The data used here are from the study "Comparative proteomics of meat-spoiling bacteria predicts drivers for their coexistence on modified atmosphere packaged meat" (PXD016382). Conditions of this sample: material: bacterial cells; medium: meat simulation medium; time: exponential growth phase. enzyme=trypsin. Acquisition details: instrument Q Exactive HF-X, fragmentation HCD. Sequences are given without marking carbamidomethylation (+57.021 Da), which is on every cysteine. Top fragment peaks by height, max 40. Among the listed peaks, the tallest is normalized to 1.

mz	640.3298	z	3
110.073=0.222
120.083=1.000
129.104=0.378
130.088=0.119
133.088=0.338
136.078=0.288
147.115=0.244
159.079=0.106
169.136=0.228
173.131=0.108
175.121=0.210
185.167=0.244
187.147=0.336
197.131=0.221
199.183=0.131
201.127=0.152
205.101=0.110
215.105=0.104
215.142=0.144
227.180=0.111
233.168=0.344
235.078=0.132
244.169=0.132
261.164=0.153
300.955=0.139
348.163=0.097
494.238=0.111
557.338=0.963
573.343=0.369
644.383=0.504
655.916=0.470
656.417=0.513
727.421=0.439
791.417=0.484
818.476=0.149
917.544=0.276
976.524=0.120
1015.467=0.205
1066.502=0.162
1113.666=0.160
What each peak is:
175.121  y1 +R
573.343  y5
644.383  y6 +A
791.417  y7 +M[Oxidation]
235.078  b2 +M[Oxidation]S
348.163  b3 +I
1015.467  b8
727.421  y7-CH4SO
120.083  imm(F)
136.078  imm(Y)
Interpretation: M[Oxidation]SIDKYNFIM[Oxidation]AGLVER
ID confidence: 0.90
PTMs: oxidation on M1 and oxidation on M10 | Precursor error: +18.1 ppm | Intensity explained: 35% | Bonds covered: 7 of 15 | Protein's organism: Carnobacterium divergens | Precursor neutral mass: 1917.968 Da | Order not fixed by the main ion series: M1-S2, D4-F8, G12-E15